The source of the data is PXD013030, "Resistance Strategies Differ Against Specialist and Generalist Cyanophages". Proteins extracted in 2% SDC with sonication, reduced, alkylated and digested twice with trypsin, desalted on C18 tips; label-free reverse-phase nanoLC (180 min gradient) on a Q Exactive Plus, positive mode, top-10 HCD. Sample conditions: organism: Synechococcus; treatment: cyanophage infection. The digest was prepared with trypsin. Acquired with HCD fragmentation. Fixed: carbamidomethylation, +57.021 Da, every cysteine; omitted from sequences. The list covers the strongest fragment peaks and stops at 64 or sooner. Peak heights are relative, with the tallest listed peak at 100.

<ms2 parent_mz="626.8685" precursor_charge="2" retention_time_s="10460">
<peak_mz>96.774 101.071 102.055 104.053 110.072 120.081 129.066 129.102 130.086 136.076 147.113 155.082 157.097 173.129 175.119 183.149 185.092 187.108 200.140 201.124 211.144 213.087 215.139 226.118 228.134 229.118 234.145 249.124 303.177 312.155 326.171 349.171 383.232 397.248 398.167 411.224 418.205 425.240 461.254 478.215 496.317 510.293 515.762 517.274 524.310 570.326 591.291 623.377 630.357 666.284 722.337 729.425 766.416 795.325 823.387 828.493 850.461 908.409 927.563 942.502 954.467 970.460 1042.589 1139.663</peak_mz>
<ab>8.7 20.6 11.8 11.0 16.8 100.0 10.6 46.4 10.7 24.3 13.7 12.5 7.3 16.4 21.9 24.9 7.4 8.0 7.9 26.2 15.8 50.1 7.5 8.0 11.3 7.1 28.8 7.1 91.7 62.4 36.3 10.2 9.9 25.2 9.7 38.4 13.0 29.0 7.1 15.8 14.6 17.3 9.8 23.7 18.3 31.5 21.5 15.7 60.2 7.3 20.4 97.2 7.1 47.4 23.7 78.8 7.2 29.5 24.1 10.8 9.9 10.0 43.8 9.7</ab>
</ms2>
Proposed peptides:
1. LPDVVVLVDQR | 60%
2. IPDVVVLVDQR | 30%
3. LPDVVVIVDQR | 5%
Measured neutral mass: 1251.722 Da
Peaks accounted for under the best match: 101.071 is Q immonium, 175.119 is y1, 183.149 is a2, 185.092 is int. PD-CO, 211.144 is b2, 213.087 is int. PD, 303.177 is y2, 312.155 is int. PDV, 326.171 is b3, 397.248 is a4, 411.224 is int. PDVV, 418.205 is y3, 425.240 is b4, 496.317 is a5, 510.293 is int. PDVVV, 517.274 is y4, 524.310 is b5, 570.326 is y10 2+, 623.377 is b6, 630.357 is y5, 729.425 is y6, 828.493 is y7, 927.563 is y8, 1042.589 is y9